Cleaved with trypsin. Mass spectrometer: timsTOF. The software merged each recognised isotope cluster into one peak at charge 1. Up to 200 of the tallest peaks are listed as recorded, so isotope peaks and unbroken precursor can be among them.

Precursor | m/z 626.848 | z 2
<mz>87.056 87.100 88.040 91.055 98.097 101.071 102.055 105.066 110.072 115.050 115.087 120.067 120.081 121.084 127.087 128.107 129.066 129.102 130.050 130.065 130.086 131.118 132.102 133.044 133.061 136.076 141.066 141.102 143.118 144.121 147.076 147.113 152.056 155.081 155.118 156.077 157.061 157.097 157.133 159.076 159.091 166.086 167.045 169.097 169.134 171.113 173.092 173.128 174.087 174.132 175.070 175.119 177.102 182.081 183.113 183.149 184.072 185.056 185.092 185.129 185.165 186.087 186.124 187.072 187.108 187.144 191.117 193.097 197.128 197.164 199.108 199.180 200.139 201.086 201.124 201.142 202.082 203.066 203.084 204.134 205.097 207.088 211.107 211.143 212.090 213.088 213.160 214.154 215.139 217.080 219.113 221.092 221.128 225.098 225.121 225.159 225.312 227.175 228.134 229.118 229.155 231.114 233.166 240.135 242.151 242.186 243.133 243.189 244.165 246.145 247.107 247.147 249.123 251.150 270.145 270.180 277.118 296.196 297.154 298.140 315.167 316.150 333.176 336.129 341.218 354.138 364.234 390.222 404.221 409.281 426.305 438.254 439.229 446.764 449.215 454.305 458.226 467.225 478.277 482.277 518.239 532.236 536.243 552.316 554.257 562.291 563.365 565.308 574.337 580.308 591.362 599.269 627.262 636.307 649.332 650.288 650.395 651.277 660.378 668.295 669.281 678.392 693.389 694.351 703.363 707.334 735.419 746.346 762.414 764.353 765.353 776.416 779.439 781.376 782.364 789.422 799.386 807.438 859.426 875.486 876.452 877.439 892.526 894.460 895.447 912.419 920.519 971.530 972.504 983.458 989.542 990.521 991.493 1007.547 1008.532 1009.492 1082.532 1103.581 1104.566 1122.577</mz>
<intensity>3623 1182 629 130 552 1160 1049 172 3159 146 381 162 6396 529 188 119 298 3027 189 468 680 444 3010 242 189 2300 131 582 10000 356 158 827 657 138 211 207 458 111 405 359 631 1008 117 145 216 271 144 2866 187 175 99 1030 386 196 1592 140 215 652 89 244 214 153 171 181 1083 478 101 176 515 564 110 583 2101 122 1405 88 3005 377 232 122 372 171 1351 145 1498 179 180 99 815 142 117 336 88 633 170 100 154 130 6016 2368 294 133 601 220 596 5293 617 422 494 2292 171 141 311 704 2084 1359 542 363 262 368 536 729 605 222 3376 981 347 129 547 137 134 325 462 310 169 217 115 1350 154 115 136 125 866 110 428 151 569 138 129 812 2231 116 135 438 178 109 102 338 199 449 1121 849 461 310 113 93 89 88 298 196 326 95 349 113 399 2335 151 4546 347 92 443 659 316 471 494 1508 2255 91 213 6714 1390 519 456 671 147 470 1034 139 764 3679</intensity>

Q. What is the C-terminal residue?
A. Lysine [K].

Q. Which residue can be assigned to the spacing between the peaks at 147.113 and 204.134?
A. They sit 57.021 apart, and that matches glycine (G) (residue mass 57.021).

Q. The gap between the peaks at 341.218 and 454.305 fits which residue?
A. Gap 113.087: leucine or isoleucine (L/I), residue mass 113.084.

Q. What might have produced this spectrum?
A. NLLLEHSLEGK, secure

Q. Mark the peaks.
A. 147.11 y1, 204.13 y2, 333.18 y3, 228.13 b2, 341.22 b3, 454.31 b4, 807.44 b7, 404.22 b7²⁺, 920.52 b8, 129.10 y1-H2O, 130.09 y1-NH3, 186.12 y2-H2O, 187.11 y2-NH3, 315.17 y3-H2O, 316.15 y3-NH3, 781.38 y7-H2O, 782.36 y7-NH3, 894.46 y8-H2O, 895.45 y8-NH3, 1007.55 y9-H2O, 1008.53 y9-NH3, 211.11 b2-NH3, 789.42 b7-H2O, 87.06 a1, 200.14 a2, 426.31 a4, 779.44 a7, 892.53 a8, 336.13 EHS-H2O internal, 354.14 EHS internal, 467.23 LEHS internal, 102.06 E immonium, 110.07 H immonium, 201.14 a2 isotope

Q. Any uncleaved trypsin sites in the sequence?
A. Zero.

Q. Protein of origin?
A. Vacuolar protein sorting-associated protein 37A (Vps37a, Q8CHS8), residues 283 to 293.

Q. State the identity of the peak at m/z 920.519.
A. The peak at m/z 920.519 is the ion b8, which here means the first 8 residues (NLLLEHSL), charge 1+.

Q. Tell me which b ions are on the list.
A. b2, b3, b4, b7 and b8.